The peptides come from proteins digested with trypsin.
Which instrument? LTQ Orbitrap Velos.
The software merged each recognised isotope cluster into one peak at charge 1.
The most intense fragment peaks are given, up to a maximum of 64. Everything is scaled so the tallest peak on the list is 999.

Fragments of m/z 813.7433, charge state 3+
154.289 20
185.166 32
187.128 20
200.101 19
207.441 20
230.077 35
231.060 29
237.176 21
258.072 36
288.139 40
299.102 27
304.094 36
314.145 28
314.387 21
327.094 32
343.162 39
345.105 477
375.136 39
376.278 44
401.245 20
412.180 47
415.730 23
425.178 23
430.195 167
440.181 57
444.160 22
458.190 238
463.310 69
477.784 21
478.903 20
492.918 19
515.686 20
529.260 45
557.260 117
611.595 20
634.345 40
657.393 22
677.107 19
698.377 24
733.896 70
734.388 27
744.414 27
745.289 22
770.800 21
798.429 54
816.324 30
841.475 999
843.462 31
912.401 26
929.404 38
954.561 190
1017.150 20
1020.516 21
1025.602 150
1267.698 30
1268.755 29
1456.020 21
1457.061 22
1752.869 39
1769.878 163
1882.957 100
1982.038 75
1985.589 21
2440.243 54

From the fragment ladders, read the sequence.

Converting the precursor at m/z 813.7433 (3+) to neutral mass gives 2438.208 Da.

Reading the y ions from the C-terminus, with water plus a proton (19.018) as the start:
y1 376.278: +357.260 = K(+229.16)
y2 463.310: +87.032 = S
y4 657.393: +194.083 = a gap that fits G + H (order open)
y5 744.414: +87.021 = S
y6 841.475: +97.061 = P
y7 954.561: +113.086 = L/I
y8 1025.602: +71.041 = A
y10 1267.698: +242.096 = a gap that fits N + Q (order open)
y ion 1769.878: +502.180 = a gap of unknown composition
y ion 1882.957: +113.079 = L/I
y ion 1982.038: +99.081 = V
Delta (MH+ - last y): 457.18 = a gap of unknown composition

b ions: N-terminus first, starting mass one proton (1.007):
b2 231.060: +230.053 = a gap consistent with D + D
b ion 345.105: +114.045 = a gap consistent with N, or G + G
b ion 458.190: +113.085 = L/I
b ion 557.260: +99.070 = V

Putting the steps together: [230.053 Da][114.045 Da]LVL[502.180 Da][242.096 Da]ALPS[194.083 Da]SK[TMT6plex]. This is not a full sequence. Any L could be I.

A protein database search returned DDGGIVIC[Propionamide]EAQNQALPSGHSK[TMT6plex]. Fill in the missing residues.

DD accounts for the 230.053 gap (calc. 230.054).
GG accounts for the 114.045 gap (calc. 114.043).
C[Propionamide]EAQ accounts for the 502.180 gap (calc. 502.185).
NQ accounts for the 242.096 gap (calc. 242.102).
GH accounts for the 194.083 gap (calc. 194.080).
The peptide's calculated mass is 2438.206 Da.

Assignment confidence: confident, 99%
Peak assignments: 376.278 -> y1 | 463.310 -> y2 | 657.393 -> y4 | 744.414 -> y5 | 841.475 -> y6 | 954.561 -> y7 | 477.784 -> y7²⁺ | 1025.602 -> y8 | 1267.698 -> y10 | 634.345 -> y10²⁺ | 698.377 -> y11²⁺ | 733.896 -> y12²⁺ | 798.429 -> y13²⁺ | 1769.878 -> y14 | 1882.957 -> y15 | 1982.038 -> y16 | 231.060 -> b2 | 345.105 -> b4 | 458.190 -> b5 | 557.260 -> b6 | 1752.869 -> y14-NH3 | 327.094 -> b4-H2O | 440.181 -> b5-H2O | 430.195 -> a5 | 529.260 -> a6 | 230.077 -> DGG internal | 288.139 -> IC[Propionamide] internal | 314.145 -> AQN internal | 343.162 -> DGGI internal | 375.136 -> C[Propionamide]EA internal